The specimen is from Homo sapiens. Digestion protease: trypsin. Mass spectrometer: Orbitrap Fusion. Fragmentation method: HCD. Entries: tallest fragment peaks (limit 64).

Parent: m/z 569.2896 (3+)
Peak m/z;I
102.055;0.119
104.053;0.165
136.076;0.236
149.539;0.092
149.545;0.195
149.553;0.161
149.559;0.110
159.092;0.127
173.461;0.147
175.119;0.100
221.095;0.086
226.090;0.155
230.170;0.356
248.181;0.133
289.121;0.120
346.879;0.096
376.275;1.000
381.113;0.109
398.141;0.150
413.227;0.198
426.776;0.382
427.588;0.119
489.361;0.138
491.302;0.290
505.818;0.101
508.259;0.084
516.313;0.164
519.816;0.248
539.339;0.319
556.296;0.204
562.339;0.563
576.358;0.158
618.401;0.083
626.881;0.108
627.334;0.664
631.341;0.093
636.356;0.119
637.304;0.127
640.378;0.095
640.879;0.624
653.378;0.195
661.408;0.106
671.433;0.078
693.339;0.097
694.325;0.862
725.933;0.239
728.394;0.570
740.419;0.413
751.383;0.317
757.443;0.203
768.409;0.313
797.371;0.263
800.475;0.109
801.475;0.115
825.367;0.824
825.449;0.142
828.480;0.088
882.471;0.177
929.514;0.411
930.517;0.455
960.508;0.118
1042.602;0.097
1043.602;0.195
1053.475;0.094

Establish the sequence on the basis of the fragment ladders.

Precursor m/z 569.2896, charge 3+, neutral mass 1704.847 Da.

y ions, from the C-terminus, starting at water plus a proton (19.018):
y1 376.275: +357.257 = K(+229.16)
y2 539.339: +163.064 = Y
y3 653.378: +114.039 = N
y4 768.409: +115.031 = D
Delta mass, final y ion to intact peptide (MH+): 937.45 = an unread stretch

b series read N-terminus first; origin at a proton (1.007):
b2 508.259: +507.252 = a gap that could be D + Y, or M + M(+15.99), after taking off the terminal +229.16
b3 637.304: +129.045 = E
b4 694.325: +57.021 = G
b5 825.367: +131.042 = M
b7 1053.475: +228.108 = a gap that could be D + L/I, or E + V, or M + P
Subtracting water and the last b ion from MH+: 634.37 = an unread stretch

From b 825.367, y 768.409 and the neutral mass: 113.09 = L/I

Together the steps give {507.252}EGMLDNYK(+229.16), with each open stretch written as its mass. I and L are not distinguished.

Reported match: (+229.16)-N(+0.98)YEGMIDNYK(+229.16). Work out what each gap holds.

507.252 Da is (+229.16)-N(+0.98)Y, whose residues add up to 507.253.
The peptide's calculated mass is 1704.843 Da.

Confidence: confident, 98%
Identified fragments: y1 376.275 | y2 539.339 | y3 653.378 | y4 768.409 | b2 508.259 | b3 637.304 | b4 694.325 | b5 825.367 | b7 1053.475 | y3-NH3 636.356 | y4-NH3 751.383 | a5 797.371 | imm E 102.055 | imm M 104.053 | imm Y 136.076 | tag ion 230.170